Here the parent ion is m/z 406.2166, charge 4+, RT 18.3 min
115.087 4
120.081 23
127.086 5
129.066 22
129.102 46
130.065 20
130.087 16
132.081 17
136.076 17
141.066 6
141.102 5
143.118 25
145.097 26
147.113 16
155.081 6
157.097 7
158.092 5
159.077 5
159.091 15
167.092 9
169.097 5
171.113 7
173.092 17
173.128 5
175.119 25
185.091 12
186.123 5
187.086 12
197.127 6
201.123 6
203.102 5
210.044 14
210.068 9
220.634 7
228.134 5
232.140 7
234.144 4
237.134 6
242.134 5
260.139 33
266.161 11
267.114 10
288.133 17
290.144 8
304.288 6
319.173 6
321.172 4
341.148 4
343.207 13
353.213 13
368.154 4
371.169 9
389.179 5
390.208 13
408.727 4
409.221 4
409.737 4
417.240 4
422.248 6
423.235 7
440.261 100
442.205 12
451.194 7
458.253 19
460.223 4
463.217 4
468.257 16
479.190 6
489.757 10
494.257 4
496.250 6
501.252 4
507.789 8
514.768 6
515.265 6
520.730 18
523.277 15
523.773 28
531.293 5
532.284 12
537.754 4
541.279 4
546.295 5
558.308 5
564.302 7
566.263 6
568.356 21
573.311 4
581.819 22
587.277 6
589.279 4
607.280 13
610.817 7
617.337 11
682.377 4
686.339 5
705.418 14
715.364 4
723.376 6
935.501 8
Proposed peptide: TWTAVQTEHKPPAR
Estimated probability: 99%
Also possible: none
Chemical formula: C72H112N22O21 | Calculated mass: 1620.8372 Da | Mass error: +0.0 ppm | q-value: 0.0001 | Protein: Kelch repeat-containing protein (TGGT1_203810, S7WA56) | Observed mass: 1620.837 Da
Peak identities: 440.261 [y4], 260.139 [a2], 523.773 [y9-NH3^2], 175.119 [y1], 581.819 [y10^2], 568.356 [y5], 288.133 [b2], 468.257 [y8^2], 159.091 [imm(W)], 523.277 [y9-H2O^2], 705.418 [y6], 343.207 [y3], 353.213 [y6^2], 442.205 [b4-H2O], 532.284 [y9^2], 617.337 [y11^2], 371.169 [b3-H2O], 935.501 [y8], 423.235 [y4-NH3], 220.634 [y4^2], 422.248 [y4-H2O], 496.250 [int(TEHK)], 158.092 [y1-NH3], 389.179 [b3], 409.221 [y7-NH3^2], 715.364 [b13-H2O^2], 368.154 [int(TEH)], 573.311 [y10-NH3^2], 460.223 [b4], 541.279 [b5-H2O], 408.727 [y7-H2O^2]

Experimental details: Sample origin: Toxoplasma gondii GT1. Experimental condition: material: tachyzoites. Enzyme used for proteolysis: trypsin. Spectrometer: Q Exactive.